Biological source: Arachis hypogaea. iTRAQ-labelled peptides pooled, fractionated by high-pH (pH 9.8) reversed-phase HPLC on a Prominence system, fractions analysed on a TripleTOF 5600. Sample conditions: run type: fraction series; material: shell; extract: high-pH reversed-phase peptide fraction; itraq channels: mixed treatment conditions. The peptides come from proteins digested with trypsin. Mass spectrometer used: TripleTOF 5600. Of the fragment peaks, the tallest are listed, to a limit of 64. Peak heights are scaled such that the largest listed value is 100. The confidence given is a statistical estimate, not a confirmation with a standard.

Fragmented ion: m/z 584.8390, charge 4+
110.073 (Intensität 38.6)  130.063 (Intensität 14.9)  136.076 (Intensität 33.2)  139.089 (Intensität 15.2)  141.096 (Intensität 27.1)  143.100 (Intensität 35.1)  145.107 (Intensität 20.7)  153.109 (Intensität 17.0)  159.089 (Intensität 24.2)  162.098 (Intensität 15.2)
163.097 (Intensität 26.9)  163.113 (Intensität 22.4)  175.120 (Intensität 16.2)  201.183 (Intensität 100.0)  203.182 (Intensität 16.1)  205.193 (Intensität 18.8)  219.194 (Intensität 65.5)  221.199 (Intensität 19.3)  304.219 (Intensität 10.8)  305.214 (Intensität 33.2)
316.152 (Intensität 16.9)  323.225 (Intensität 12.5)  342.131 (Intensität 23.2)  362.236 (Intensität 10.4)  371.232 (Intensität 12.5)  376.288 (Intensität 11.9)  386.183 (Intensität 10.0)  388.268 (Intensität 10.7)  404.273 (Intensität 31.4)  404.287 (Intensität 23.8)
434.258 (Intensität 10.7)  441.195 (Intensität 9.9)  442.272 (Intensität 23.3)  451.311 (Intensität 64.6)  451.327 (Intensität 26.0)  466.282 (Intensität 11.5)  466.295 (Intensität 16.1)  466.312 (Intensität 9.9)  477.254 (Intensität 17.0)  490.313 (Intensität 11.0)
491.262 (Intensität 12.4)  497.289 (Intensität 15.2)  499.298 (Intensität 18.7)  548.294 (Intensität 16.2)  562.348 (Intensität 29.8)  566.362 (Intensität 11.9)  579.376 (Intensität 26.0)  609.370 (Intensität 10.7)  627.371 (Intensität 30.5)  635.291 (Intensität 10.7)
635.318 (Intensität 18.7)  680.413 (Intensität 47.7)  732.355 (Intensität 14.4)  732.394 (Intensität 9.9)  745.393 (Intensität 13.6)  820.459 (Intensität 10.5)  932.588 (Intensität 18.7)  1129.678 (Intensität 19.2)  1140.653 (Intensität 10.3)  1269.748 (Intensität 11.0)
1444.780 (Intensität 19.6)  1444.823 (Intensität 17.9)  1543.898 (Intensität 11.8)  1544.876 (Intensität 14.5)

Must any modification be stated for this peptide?
Yes, it has an iTRAQ 8-plex tag on the N-terminus, an iTRAQ 8-plex tag on K3 and an iTRAQ 8-plex tag on K12.

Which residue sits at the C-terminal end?
It is lysine (K).

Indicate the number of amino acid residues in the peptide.
Residue count: 12.

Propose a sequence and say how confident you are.
[iTRAQ8plex]-HGK[iTRAQ8plex]PTWEVITQK[iTRAQ8plex]
P(correct): 0.99
Other candidates: none in contention

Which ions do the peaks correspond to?
110.073 -> H immonium, 159.089 -> W immonium, 305.214 -> cleaved tag, 442.272 -> b1, 451.311 -> y1, 466.295 -> b3 2+, 499.298 -> b2, 562.348 -> y2-NH3, 579.376 -> y2, 680.413 -> y3, 820.459 -> b9-NH3 2+, 1129.678 -> b5, 1444.823 -> b7, 1543.898 -> b8

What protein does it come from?
Uncharacterized protein (Ahy_A10g048048, A0A445B455), residues 243 to 254 (shared; other genes: 1).

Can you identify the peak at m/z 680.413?
m/z 680.413 is y3: the last 3 residues (TQK), charge 1+.